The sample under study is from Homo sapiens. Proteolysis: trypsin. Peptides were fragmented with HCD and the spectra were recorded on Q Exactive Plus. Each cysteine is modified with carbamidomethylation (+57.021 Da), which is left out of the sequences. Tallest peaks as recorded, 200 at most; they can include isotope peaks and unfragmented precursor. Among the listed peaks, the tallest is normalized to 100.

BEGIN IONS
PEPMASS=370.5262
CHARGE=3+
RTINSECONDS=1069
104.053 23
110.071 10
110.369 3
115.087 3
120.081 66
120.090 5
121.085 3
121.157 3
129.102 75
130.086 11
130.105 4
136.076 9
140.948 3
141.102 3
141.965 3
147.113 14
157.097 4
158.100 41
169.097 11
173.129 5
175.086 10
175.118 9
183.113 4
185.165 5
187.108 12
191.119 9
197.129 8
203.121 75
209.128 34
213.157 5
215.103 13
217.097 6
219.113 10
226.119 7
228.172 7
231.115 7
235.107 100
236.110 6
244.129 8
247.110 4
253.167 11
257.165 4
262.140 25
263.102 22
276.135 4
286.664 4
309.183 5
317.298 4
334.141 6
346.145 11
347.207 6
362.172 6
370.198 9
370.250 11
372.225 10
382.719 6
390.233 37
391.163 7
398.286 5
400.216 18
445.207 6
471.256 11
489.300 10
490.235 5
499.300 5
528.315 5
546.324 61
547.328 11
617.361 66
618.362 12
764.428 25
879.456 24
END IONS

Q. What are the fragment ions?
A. 147.113 y1, 262.140 y2, 390.233 y3, 489.300 y4, 546.324 y5, 617.361 y6, 309.183 y6++, 764.428 y7, 382.719 y7++, 879.456 y8, 231.115 b2, 346.145 b3, 129.102 y1-H2O, 130.086 y1-NH3, 244.129 y2-H2O, 372.225 y3-H2O, 187.108 y3-NH3++, 528.315 y5-H2O, 203.121 a2, 157.097 internal-GV, 191.119 internal-FA-CO, 215.103 internal-VD, 219.113 internal-FA, 228.172 internal-VK, 235.107 internal-DF-CO, 263.102 internal-DF, 276.135 internal-FAG, 334.141 internal-DFA, 362.172 internal-VDF, 391.163 internal-DFAG, 400.216 internal-GVKD, 104.053 Imm-M, 120.081 Imm-F, 121.085 Imm-F isotope, 130.105 y1-H2O isotope, 236.110 internal-DF-CO isotope, 547.328 y5 isotope, 618.362 y6 isotope

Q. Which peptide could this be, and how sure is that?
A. MVDFAGVKDK
Probability correct: 99%
Other contenders: -

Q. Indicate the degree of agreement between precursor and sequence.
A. The calculated m/z is 370.5268, so the error is -1.7 ppm.

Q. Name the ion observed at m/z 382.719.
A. m/z 382.719 is identified as y7++, representing the last 7 residues (FAGVKDK), charge 2+.

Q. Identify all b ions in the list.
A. b2 and b3.

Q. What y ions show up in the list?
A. y1, y2, y3, y4, y5, y6, y7 and y8.